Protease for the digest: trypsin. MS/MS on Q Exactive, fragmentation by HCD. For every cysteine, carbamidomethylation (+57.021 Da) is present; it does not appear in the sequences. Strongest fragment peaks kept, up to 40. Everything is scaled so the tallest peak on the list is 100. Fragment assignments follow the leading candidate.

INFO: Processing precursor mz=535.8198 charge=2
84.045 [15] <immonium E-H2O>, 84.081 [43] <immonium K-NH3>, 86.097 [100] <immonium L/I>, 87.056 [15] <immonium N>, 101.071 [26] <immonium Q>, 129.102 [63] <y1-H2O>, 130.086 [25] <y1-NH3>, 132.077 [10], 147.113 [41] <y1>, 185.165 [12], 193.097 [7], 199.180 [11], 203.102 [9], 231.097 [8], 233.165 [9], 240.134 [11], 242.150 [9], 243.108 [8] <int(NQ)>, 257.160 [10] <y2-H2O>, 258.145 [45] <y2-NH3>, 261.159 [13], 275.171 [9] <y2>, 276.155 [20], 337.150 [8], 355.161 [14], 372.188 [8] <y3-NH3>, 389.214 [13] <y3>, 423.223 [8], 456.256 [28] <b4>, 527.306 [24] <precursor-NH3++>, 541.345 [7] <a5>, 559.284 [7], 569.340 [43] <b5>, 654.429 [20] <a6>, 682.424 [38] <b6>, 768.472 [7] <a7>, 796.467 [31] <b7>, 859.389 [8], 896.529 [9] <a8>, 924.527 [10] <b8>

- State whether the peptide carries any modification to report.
  No, none to report.

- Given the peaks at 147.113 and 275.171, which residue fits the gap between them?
  Between the peaks lies a gap of 128.058, matching glutamine (Q), for which the residue mass is 128.059.

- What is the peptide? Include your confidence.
  RVAEIINQK (99%)

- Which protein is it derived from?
  non-specific protein-tyrosine kinase (Cthe_1363, A3DF66, Acetivibrio thermocellus), residues 88 to 96.

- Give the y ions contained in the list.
  y1, y2 and y3.

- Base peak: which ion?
  The m/z 86.097 peak is immonium L/I, meaning the immonium ion of leucine or isoleucine.